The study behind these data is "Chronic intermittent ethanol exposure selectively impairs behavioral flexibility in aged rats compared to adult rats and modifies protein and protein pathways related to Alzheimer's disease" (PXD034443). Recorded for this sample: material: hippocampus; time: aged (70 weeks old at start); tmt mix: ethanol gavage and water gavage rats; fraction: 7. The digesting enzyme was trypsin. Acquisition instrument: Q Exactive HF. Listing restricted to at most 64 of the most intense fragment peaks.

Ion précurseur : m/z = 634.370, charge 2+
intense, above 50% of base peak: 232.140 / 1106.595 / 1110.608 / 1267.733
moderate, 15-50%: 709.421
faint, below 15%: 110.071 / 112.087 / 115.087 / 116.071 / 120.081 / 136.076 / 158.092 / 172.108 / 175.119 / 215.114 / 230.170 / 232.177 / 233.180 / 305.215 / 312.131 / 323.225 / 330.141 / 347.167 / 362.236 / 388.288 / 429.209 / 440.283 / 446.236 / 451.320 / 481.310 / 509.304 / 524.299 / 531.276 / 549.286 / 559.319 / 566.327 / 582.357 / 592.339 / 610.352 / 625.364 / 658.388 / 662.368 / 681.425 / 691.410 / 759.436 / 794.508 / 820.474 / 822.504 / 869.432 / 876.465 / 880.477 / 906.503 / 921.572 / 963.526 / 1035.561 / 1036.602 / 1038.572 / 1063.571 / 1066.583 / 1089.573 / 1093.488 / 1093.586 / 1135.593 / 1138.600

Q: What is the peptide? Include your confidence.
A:
1. (tmtpro)-GFTVIVDGR (confidence 99%)

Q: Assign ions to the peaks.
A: 112.087 imm. R-NH3; 120.081 imm. F; 158.092 y1-NH3; 175.119 y1; 215.114 y2-NH3; 232.140 y2; 305.215 tag ion; 330.141 y3-NH3; 347.167 y3; 362.236 b1; 429.209 y4-NH3; 446.236 y4; 481.310 a2; 509.304 b2; 559.319 y5; 582.357 a3; 592.339 b3-H2O; 610.352 b3; 625.364 prec-H2O²⁺; 658.388 y6; 681.425 a4; 691.410 b4-H2O; 709.421 b4; 759.436 y7; 794.508 a5; 822.504 b5; 906.503 y8; 921.572 b6; 1036.602 b7; 1267.733 prec

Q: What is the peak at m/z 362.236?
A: The identity of the m/z 362.236 peak is b1: the first residue (G), charge 1+.